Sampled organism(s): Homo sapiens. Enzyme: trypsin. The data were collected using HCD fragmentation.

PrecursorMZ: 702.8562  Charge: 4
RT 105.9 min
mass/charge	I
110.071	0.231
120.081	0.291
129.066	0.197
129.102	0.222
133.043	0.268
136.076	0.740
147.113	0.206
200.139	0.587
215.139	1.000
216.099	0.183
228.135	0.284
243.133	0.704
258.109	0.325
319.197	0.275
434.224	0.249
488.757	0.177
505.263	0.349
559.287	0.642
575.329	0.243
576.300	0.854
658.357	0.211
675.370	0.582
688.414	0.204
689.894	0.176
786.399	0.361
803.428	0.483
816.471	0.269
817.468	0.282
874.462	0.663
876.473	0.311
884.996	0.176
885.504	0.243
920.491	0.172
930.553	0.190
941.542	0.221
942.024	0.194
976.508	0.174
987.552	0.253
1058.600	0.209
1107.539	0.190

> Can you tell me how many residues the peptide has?
Length: 25 residues.

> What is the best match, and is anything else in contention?
- LEPVHLQLQC(cam)MSQEQLAQVAAN(deam)ATK: 0.98

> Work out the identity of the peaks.
y1 147.113, y3 319.197, y4 434.224, y5 505.263, y6 576.300, y7 675.370, y8 803.428, y9 874.462, y10 987.552, b2 243.133, b7 817.468, b8 930.553, b9 1058.600, y1-H2O 129.102, y8-NH3 786.399, a2 215.139, internal QV-CO 200.139, internal SQ 216.099, internal QV 228.135, internal QE 258.109, internal PVHLQ 575.329, internal PVHLQL 688.414, imm H 110.071, imm C(cam) 133.043

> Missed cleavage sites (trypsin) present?
No.

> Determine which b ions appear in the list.
b2, b7, b8 and b9.